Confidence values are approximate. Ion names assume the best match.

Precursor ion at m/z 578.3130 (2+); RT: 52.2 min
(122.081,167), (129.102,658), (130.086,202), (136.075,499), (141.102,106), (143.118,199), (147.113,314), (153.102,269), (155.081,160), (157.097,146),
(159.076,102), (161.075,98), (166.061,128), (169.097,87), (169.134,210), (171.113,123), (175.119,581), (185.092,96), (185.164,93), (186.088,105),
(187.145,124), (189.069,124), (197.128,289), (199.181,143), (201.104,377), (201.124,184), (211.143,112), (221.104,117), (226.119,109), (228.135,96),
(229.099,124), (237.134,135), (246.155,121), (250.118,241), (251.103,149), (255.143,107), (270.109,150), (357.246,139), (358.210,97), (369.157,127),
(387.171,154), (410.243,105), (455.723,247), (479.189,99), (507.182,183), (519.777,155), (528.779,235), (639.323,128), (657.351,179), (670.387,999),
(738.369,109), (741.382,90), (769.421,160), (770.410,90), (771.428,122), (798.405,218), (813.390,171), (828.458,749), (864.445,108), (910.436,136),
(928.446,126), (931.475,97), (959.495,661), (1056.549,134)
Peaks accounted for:
* 175.119 = y1
* 670.387 = y6
* 771.428 = y7
* 828.458 = y8
* 959.495 = y9
* 1056.549 = y10
* 528.779 = y10^2+
* 197.128 = b2
* 255.143 = y2-NH3
* 519.777 = y10-H2O^2+
* 169.134 = a2
* 387.171 = int. PMGT
ID: VPMGTPSTLPR (prob. 99%)
Modifications: none | Precursor error: -0.3 ppm | Backbone bonds with an ion: 6 of 10 | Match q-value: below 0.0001 | From protein: Acetyl-CoA acetyltransferase (Rmet_5432, Q1LC35) | Residues: 122-132

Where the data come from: The material is from Cupriavidus metallidurans CH34. The sample: medium: Tris-buffered mineral salt medium with sodium gluconate. Digestion: trypsin. Run on Orbitrap Exploris 480, fragmented with HCD.